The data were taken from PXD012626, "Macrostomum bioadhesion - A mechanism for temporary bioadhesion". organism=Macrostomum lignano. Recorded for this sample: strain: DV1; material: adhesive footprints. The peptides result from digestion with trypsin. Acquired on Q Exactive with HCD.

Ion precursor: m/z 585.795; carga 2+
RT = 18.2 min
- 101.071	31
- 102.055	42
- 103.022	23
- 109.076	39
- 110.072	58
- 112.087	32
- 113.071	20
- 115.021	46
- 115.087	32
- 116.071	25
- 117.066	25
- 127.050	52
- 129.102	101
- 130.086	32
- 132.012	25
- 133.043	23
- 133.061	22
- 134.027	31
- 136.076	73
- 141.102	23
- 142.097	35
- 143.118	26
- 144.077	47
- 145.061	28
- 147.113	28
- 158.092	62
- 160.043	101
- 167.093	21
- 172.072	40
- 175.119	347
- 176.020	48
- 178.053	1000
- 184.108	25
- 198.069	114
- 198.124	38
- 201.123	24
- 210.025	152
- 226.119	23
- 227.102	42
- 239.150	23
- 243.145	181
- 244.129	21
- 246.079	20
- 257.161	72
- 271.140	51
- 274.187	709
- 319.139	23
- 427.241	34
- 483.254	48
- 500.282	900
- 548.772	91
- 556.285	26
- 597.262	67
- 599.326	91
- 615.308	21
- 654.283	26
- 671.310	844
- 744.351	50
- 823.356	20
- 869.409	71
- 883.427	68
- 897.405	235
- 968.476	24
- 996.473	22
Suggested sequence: [+57.0215]-NVREDPEVR (confidence 90%)
Modifications: carbamidomethylation on the N-terminus
Calculated monoisotopic mass: 1169.5789 Da
Share of listed intensity explained: 60%
Cleavages seen: 7 of 8
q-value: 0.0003
Precursor neutral mass: 1169.575 Da
Order taken from the database: P6-E7
What each peak is: y1 +R at 175.119, y2 +V at 274.187, y4 +PE at 500.282, y5 +D at 615.308, y6 +E at 744.351, b1 +[+57.0215]-N at 172.072, b2 +V at 271.140, b3 +R at 427.241, b4 +E at 556.285, b5 +D at 671.310, b7 +PE at 897.405, b8 +V at 996.473, y1-NH3 at 158.092, y2-NH3 at 257.161, y4-NH3 at 483.254, y7-NH3 at 883.427, b5-NH3 at 654.283, a1 at 144.077, a2 at 243.145, a7 at 869.409, a8 at 968.476, PE internal at 227.102, imm E at 102.055, imm R-NH3 at 112.087